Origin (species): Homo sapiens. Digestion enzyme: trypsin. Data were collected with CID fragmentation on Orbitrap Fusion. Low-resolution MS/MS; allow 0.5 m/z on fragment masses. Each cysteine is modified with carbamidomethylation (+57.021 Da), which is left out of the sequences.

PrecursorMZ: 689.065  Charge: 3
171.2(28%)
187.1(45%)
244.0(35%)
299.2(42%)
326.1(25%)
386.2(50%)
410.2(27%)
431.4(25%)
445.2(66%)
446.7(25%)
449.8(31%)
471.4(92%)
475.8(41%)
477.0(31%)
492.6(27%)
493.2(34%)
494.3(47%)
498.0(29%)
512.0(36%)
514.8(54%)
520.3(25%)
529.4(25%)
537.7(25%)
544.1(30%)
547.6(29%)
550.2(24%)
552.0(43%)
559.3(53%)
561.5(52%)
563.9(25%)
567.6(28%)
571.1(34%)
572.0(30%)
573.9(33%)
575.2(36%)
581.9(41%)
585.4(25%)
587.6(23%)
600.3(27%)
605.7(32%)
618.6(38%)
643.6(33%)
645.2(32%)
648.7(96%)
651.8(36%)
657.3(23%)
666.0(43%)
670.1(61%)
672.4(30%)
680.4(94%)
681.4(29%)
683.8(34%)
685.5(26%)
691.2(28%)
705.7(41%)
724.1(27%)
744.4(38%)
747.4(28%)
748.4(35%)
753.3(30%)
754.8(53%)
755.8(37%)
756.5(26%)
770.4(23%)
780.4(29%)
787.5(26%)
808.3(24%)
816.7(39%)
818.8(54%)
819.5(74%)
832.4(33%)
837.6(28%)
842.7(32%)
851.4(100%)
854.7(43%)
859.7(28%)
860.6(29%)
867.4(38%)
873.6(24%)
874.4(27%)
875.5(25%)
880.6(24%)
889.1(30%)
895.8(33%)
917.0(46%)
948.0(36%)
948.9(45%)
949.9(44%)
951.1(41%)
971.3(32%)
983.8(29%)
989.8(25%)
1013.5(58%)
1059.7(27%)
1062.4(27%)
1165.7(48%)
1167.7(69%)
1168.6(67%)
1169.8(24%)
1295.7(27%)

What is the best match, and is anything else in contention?
AVTSAQVIKPPLIFVDPNR, firm

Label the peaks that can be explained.
| m/z | ion |
|---|---|
| 648.7 | y11^2+ |
| 1167.7 | y10 |
| 818.8 | y14^2+ |
| 754.8 | y13^2+ |
| 386.2 | y3 |
| 948.0 | y17^2+ |
| 449.8 | b9^2+ |
| 860.6 | y7 |
| 747.4 | y6 |
| 171.2 | b2 |
| 600.3 | y5 |
| 1295.7 | y11 |
| 657.3 | b7 |
| 770.4 | b8 |